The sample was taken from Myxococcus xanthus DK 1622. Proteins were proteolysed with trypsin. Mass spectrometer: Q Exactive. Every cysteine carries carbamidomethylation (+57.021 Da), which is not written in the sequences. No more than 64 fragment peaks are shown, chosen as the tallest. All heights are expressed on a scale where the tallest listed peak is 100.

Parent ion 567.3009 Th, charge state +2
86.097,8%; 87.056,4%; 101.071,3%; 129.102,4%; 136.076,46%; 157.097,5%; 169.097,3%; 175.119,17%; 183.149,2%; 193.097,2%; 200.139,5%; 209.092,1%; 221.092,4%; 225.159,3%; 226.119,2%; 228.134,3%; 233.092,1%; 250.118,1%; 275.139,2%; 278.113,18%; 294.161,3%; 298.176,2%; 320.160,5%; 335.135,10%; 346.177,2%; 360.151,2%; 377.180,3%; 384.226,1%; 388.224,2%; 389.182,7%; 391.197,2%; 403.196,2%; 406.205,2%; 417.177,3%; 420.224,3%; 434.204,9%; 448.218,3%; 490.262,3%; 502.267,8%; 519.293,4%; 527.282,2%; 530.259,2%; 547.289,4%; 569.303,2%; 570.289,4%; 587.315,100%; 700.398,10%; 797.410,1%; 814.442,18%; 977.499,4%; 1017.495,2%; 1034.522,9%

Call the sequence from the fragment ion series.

The precursor appears at m/z 567.3009 with charge 2+; its neutral mass is 1132.587 Da.

In the y series, reading runs from the C-terminus and begins at water plus a proton (19.018):
y1 175.119: +156.101 = R
y3 377.180: +202.061 = a mass that would fit A + M, or D + S
y4 490.262: +113.082 = L/I
y5 587.315: +97.053 = P
y6 700.398: +113.083 = L/I
y7 814.442: +114.044 = N
y8 977.499: +163.057 = Y
y9 1034.522: +57.023 = G
Going from the last y ion to the whole peptide (MH+): 99.07 = V

b ladder as read from the N-terminus, with a proton (1.007) as the base:
b 157.097: +156.090 = a mass that would fit R, or G + V
b 320.160: +163.063 = Y
b 434.204: +114.044 = N
b 547.289: +113.085 = L/I

Together the steps give VGYNLPL[202.061]R, with each open stretch written as its mass. Each L may be isoleucine.

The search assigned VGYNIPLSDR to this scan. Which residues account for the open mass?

202.061 Da is SD, whose residues add up to 202.059.
The peptide's calculated mass is 1132.588 Da.

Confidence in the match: near certain
Peaks accounted for: y5 587.315, Imm-Y 136.076, YN internal 278.113, y7 814.442, y1 175.119, y6 700.398, GYN internal 335.135, b4 434.204, y9 1034.522, Imm-L/I 86.097, b2 157.097, NI-CO internal 200.139, b3 320.160, b5 547.289, a5 519.293, Imm-N 87.056, GY internal 221.092, y8 977.499, y5-NH3 570.289, a2 129.102, GYNI internal 448.218, NI internal 228.134, y5++ 294.161, y3 377.180, y4 490.262, b4-NH3 417.177, GY-CO internal 193.097, y5-H2O 569.303, b5-NH3 530.259, y3-NH3 360.151, y9-NH3 1017.495, PLS internal 298.176, YNI internal 391.197, YN-CO internal 250.118, y7-NH3 797.410